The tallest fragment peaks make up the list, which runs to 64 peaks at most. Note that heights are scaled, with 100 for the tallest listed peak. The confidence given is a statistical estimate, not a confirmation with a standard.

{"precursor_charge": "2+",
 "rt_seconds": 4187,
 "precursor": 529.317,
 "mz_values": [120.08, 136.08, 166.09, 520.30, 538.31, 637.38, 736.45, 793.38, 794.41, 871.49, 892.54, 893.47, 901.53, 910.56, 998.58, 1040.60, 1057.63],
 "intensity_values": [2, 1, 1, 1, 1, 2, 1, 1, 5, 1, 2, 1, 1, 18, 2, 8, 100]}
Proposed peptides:
  RGNPLVVRF, fairly high, 90%
Mods: none
Calculated monoisotopic mass: 1056.6192 Da
From protein: Leucine-rich repeat-containing protein 58 (LRRC58, Q96CX6)
Location: 243-251
Measured neutral mass: 1056.619 Da
Order taken from the database: G2-L5
Marked peaks:
- 1057.63: precursor
- 120.08: imm. F
- 637.38: b6
- 166.09: y1
- 901.53: y8
- 538.31: b5
- 736.45: b7

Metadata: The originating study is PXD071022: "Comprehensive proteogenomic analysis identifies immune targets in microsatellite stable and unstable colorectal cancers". Species sampled: Homo sapiens. Protease treatment was omitted before the peptides were measured. Run on Orbitrap Ascend.